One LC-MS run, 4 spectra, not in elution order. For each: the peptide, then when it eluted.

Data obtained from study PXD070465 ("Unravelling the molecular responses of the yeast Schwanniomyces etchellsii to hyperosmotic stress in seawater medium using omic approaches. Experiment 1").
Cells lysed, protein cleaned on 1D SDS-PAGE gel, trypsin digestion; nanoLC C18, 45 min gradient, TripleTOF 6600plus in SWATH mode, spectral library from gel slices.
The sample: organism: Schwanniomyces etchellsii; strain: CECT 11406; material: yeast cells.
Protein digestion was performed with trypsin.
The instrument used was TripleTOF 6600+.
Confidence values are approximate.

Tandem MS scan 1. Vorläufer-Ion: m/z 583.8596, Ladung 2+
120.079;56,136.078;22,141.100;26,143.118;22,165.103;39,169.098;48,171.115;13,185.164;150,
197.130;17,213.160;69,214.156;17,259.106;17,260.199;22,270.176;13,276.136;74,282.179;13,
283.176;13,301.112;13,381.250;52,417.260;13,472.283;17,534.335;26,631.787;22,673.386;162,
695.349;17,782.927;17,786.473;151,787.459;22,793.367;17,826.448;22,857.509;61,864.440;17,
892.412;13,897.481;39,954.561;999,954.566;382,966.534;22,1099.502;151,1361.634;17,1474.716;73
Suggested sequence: VLPAIGNEILK (confident, 99%)
Assigned peaks: {"143.118": "internal IG-CO", "169.098": "internal PA", "171.115": "internal IG", "185.164": "a2+", "213.160": "b2+", "260.199": "y2+", "381.250": "b4+", "673.386": "y6+", "786.473": "y7+", "857.509": "y8+", "954.561": "y9+"}
Recorded at 24.9 min

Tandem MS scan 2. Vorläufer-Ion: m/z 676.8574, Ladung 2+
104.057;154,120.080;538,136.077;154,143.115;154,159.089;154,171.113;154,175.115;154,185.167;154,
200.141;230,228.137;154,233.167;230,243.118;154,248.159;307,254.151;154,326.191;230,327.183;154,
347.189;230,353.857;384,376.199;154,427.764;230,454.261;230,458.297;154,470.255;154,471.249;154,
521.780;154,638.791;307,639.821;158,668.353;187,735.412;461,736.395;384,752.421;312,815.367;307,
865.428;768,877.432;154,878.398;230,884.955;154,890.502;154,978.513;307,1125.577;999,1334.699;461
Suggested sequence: QVFLEYDPITK (confident, 99%)
Assigned peaks: {"120.080": "imm. F", "136.077": "imm. Y", "200.141": "a2+", "228.137": "b2+", "248.159": "y2+", "458.297": "y4+", "668.353": "p-NH3++", "736.395": "y6+", "865.428": "y7+", "878.398": "b7-NH3+", "978.513": "y8+", "1125.577": "y9+"}
Recorded at 25.0 min

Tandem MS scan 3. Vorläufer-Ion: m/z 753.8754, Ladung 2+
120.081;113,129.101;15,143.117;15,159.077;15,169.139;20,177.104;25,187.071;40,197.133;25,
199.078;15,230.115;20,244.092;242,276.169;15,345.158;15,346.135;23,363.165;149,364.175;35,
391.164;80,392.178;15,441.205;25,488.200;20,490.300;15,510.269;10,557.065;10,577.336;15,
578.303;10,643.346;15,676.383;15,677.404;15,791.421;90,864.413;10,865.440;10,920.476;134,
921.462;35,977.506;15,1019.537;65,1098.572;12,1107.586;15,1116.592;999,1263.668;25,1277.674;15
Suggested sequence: DAGFPVEDVSTITR (confident, 99%)
Assigned peaks: {"120.081": "imm. F", "159.077": "a2+", "187.071": "b2+", "244.092": "b3+", "276.169": "y2+", "363.165": "a4+", "391.164": "b4+", "490.300": "y4+", "510.269": "y9++", "577.336": "y5+", "791.421": "y7+", "920.476": "y8+", "1019.537": "y9+", "1098.572": "y10-H2O+", "1116.592": "y10+", "1263.668": "y11+"}
Recorded at 24.3 min

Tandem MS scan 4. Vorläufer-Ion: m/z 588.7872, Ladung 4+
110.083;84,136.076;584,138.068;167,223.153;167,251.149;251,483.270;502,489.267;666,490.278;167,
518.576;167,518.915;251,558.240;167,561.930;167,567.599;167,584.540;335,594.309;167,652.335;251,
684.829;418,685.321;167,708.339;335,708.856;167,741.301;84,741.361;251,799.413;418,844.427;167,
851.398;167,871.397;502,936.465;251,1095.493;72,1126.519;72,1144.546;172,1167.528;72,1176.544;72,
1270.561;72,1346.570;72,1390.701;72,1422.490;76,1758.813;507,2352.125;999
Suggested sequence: HLNTQGGYLHSHAHFYPTGSK (confident, 99%)
Assigned peaks: {"136.076": "imm. Y", "223.153": "a2+", "251.149": "b2+", "489.267": "y5+", "518.576": "b14+++", "567.599": "b15+++", "584.540": "p-NH3++++", "594.309": "b5+", "652.335": "y6+", "684.829": "y12++", "708.339": "b7+", "708.856": "b13++", "741.361": "y13++", "799.413": "y7+", "851.398": "y15++", "871.397": "b8+", "936.465": "y8+", "1144.546": "y10+", "1758.813": "y16+", "2352.125": "p+"}
Recorded at 11.1 min